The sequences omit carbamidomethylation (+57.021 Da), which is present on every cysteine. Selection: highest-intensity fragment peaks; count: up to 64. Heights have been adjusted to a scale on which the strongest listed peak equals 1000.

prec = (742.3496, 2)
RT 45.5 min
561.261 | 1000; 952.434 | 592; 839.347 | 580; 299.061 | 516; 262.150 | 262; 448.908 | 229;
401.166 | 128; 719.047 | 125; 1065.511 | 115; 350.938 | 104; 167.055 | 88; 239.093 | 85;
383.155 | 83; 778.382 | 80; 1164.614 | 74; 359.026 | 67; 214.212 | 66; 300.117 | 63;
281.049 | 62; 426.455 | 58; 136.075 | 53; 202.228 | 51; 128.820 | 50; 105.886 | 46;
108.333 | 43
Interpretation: ESTTLIYDPSDSR
Match probability: 90%
Mods: none
Elemental formula: C62H98N16O26
Calculated monoisotopic mass: 1482.6838 Da
Precursor error: +0.6 ppm
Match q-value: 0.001
Observed mass: 1482.685 Da
Marked peaks: imm(Y) (136.075) | y(2) (262.150) | b(3)-H2O (300.117) | b(4)-H2O (401.166) | y(5) (561.261) | y(7) (839.347) | y(8) (952.434) | y(9) (1065.511)

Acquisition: The sample was taken from Paramecium tetraurelia. Protein cleavage by trypsin. Measured on timsTOF Pro 2.